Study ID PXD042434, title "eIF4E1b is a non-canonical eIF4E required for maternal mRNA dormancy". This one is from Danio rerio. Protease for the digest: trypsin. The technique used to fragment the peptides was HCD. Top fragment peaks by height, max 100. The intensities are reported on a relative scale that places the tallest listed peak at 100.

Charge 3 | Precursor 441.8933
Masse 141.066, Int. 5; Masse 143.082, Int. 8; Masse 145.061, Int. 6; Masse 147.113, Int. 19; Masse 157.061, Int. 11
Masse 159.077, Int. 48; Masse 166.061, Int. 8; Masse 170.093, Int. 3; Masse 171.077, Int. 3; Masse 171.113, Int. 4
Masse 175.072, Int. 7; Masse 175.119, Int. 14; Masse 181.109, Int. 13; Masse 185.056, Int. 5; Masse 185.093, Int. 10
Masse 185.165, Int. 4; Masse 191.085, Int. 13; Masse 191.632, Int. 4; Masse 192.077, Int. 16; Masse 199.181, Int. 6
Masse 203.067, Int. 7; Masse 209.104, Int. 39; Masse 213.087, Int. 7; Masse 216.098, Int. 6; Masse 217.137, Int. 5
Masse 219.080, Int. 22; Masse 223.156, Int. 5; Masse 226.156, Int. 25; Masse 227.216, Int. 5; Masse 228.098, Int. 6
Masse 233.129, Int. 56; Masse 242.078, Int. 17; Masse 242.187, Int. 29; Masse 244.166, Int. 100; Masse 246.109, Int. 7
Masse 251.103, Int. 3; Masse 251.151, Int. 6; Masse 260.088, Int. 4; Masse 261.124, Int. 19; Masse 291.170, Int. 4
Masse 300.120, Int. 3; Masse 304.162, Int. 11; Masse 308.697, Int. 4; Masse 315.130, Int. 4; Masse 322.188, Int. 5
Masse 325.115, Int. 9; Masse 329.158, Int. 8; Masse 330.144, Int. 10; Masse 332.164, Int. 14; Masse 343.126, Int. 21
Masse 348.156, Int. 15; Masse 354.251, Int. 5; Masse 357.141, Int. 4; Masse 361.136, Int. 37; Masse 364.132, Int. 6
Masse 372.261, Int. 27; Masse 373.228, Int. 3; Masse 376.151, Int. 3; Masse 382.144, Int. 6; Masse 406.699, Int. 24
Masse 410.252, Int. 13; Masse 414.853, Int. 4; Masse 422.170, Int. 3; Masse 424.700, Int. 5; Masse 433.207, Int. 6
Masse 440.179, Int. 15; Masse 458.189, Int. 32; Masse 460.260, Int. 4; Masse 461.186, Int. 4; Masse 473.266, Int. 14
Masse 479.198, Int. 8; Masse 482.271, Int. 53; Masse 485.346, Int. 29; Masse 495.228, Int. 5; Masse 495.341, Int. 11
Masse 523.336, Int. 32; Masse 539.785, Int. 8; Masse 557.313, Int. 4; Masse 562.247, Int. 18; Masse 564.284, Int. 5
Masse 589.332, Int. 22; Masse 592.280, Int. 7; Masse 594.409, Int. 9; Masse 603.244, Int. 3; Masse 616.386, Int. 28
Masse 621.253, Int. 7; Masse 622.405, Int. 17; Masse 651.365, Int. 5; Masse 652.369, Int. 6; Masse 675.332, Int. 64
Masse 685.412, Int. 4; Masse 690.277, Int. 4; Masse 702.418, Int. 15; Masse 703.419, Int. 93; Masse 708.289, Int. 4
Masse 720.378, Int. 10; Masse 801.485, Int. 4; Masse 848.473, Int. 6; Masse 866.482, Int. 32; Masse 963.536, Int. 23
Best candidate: TGSDPYSMLKPK
Est. probability: 99%
PTMs: none
Elemental formula: C58H94N14O19S
Theoretical neutral mass: 1322.6540 Da
Intensity explained: 67%
Bond coverage: 10 of 11
Taxon: Danio rerio
Observed mass: 1322.658 Da
Residues whose order the peaks leave open: T1-G2
Interpreted peaks: 141.066: b2-H2O, 145.061: int(GS), 147.113: y1, 159.077: b2, 175.072: int(SD-CO), 185.056: int(SD-H2O), 185.093: int(DP-CO), 191.085: int(SM-CO), 203.067: int(SD), 213.087: int(DP), 219.080: int(SM), 226.156: y2-H2O, 228.098: b3-H2O, 233.129: int(PY-CO), 242.078: int(GSD-H2O), 242.187: int(LK), 244.166: y2, 246.109: b3, 251.103: int(YS), 260.088: int(GSD), 261.124: int(PY), 300.120: int(SDP), 308.697: y5 2+, 330.144: int(PYS-H2O), 332.164: int(SML), 343.126: b4-H2O, 348.156: int(PYS), 354.251: y3-H2O, 357.141: int(GSDP), 361.136: b4, 364.132: int(YSM-H2O), 372.261: y3, 373.228: int(MLK), 376.151: int(DPY), 382.144: int(YSM), 440.179: b5-H2O, 458.189: b5, 460.260: int(SMLK), 473.266: y8-H2O 2+, 479.198: int(PYSM), 482.271: y8 2+, 485.346: y4, 495.228: int(YSML), 539.785: y9 2+, 592.280: int(PYSML), 603.244: b6-H2O, 616.386: y5, 621.253: b6, 685.412: y6-H2O, 690.277: b7-H2O, 703.419: y6, 708.289: b7, 720.378: int(PYSMLK), 848.473: y7-H2O, 866.482: y7, 963.536: y8